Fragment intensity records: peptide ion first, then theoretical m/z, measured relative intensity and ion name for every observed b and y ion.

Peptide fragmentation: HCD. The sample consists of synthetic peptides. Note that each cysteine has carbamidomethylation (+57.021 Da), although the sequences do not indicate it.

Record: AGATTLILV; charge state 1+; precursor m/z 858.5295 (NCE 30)
129.066 43 b2
231.170 185 y2
301.151 128 b4
402.198 214 b5
515.282 999 b6
628.366 571 b7
741.451 71 b8

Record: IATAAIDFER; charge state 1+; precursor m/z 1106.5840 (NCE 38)
175.119 869 y1
185.128 300 b2
286.176 250 b3
304.162 100 y2
357.213 190 b4
428.250 210 b5
451.230 999 y3
541.334 20 b6
566.257 90 y4
656.361 20 b7
679.341 30 y5
750.378 50 y6
821.415 40 y7
922.463 20 y8
993.500 20 y9

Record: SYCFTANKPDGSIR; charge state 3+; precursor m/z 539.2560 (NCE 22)
251.103 210 b2
322.672 40 y6++
386.719 20 y7++
411.133 130 b3
432.257 20 y4
443.741 50 y8++
479.259 120 y9++
529.783 350 y10++
558.202 10 b4
603.317 599 y11++
644.336 80 y6
683.333 999 y12++